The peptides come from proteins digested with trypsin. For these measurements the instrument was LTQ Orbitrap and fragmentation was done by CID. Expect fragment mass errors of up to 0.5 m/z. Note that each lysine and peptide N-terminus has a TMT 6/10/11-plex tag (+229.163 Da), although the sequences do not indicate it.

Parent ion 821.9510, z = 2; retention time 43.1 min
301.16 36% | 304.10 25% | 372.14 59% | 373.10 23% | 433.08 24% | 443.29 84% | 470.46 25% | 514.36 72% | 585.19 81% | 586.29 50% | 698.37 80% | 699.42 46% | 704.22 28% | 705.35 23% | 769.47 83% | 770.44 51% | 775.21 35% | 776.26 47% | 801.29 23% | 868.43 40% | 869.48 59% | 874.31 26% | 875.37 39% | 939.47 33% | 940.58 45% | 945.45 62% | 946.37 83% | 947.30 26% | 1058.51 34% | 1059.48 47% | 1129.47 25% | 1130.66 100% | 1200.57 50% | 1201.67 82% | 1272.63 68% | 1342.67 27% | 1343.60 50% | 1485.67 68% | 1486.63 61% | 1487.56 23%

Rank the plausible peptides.
AAAAAIAVAAAEEER, 99%

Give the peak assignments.
- 301.16: b1
- 304.10: y2
- 372.14: b2
- 433.08: y3
- 443.29: b3
- 514.36: b4
- 585.19: b5
- 698.37: b6
- 699.42: b6 M+1
- 704.22: y6
- 769.47: b7
- 770.44: b7 M+1
- 775.21: y7
- 868.43: b8
- 874.31: y8
- 939.47: b9
- 945.45: y9
- 1058.51: y10
- 1129.47: y11
- 1200.57: y12
- 1342.67: y14

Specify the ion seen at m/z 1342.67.
It is y14 at m/z 1342.67: the last 14 residues (AAAAIAVAAAEEER), charge 1+.

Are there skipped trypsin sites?
It has none.